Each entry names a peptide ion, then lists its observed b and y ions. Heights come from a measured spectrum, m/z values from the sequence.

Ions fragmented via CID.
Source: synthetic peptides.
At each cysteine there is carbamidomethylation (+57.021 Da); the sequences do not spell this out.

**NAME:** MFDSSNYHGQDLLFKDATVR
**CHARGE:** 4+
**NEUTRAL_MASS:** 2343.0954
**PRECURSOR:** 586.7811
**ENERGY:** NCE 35
pk 279.116 30 b2; pk 531.819 40 y9(2+); pk 561.299 10 y5
pk 621.983 20 y16(3+); pk 650.994 150 y17(3+); pk 682.250 10 b6
pk 689.394 999 y6; pk 750.402 10 y13(2+)

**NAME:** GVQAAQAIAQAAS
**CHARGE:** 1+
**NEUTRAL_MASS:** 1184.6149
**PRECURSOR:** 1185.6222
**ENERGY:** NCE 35
pk 555.289 10 b6; pk 626.326 60 b7; pk 739.410 190 b8
pk 759.400 10 y8; pk 810.447 170 b9; pk 938.505 190 b10
pk 1009.543 699 b11; pk 1080.580 999 b12

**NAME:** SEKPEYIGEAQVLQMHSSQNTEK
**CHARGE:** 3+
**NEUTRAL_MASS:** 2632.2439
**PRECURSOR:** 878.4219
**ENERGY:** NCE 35
pk 465.717 10 y8(2+); pk 619.305 10 y5; pk 651.809 20 y11(2+)
pk 701.343 10 y12(2+); pk 706.337 40 y6; pk 734.336 20 b6
pk 793.369 50 y7; pk 800.891 60 y14(2+); pk 847.420 40 b7
pk 865.412 10 y15(2+); pk 893.923 100 y16(2+); pk 920.949 20 b16(2+)
pk 930.428 70 y8; pk 950.465 60 y17(2+); pk 964.465 10 b17(2+)
pk 1031.997 70 y18(2+); pk 1033.484 30 b9; pk 1061.468 50 y9
pk 1072.010 30 b19(2+); pk 1096.518 30 y19(2+); pk 1129.031 10 b20(2+)
pk 1145.044 999 y20(2+); pk 1179.555 10 b21(2+); pk 1189.527 40 y10
pk 1244.076 40 b22(2+); pk 1302.611 40 y11; pk 1401.679 10 y12

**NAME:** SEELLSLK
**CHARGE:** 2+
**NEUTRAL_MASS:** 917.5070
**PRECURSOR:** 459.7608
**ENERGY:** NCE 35
pk 147.113 40 y1; pk 217.082 440 b2; pk 230.660 10 y4(2+)
pk 260.197 150 y2; pk 346.124 140 b3; pk 347.229 330 y3
pk 416.245 80 y7(2+); pk 572.293 110 b5; pk 573.397 220 y5
pk 659.325 30 b6; pk 702.440 999 y6; pk 772.409 30 b7

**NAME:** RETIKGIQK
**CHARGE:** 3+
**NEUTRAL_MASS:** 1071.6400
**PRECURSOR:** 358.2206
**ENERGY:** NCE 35
pk 147.113 190 y1; pk 194.103 20 b3(2+); pk 194.631 40 y3(2+)
pk 223.142 30 y4(2+); pk 275.171 70 y2; pk 286.151 120 b2
pk 287.190 260 y5(2+); pk 314.692 50 b5(2+); pk 343.203 290 b6(2+)
pk 343.732 120 y6(2+); pk 387.199 280 b3; pk 388.255 90 y3
pk 394.255 140 y7(2+); pk 399.745 170 b7(2+); pk 445.277 999 y4
pk 458.777 10 y8(2+); pk 463.775 230 b8(2+); pk 500.283 909 b4
pk 573.372 170 y5; pk 628.378 110 b5; pk 798.483 30 b7